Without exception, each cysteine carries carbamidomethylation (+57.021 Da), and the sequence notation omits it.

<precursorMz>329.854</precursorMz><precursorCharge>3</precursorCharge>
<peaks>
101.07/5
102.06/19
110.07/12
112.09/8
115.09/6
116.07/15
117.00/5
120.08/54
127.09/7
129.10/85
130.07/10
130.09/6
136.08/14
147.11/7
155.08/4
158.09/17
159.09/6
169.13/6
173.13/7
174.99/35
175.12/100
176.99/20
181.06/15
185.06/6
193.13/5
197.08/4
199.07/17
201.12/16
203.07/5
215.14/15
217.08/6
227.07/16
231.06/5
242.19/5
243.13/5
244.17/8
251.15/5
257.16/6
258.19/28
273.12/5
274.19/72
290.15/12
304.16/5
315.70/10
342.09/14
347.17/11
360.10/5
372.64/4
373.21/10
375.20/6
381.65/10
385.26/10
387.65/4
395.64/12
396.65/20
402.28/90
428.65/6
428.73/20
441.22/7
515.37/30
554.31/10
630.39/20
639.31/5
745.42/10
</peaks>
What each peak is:
175.12: y1+ +R
274.19: y2+ +V
402.28: y3+ +K
515.37: y4+ +L
258.19: y4++
630.39: y5+ +D
315.70: y5++
745.42: y6+ +D
373.21: y6++
243.13: b2+ +IE
158.09: y1-NH3+
257.16: y2-NH3+
385.26: y3-NH3+
193.13: y3-NH3++
428.73: y7-H2O++
215.14: a2+
203.07: int. DD-CO
231.06: int. DD
242.19: int. LK
342.09: int. EDD-H2O
360.10: int. EDD
102.06: imm. E
112.09: imm. R-NH3
Peptide call: IEDDLKVR (prob. 99%)
Modified residues: none
Intensity explained: 50%
Cleavages seen: 6 of 7
Order taken from the database: I1-E2

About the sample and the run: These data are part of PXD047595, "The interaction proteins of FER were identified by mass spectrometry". The sample was sourced from Arabidopsis thaliana. Recorded for this sample: genotype: FER-GFP transgenic; treatment: FER-GFP pull-down. Protein digestion was performed with trypsin. For these measurements the instrument was Q Exactive Plus and fragmentation was done by HCD.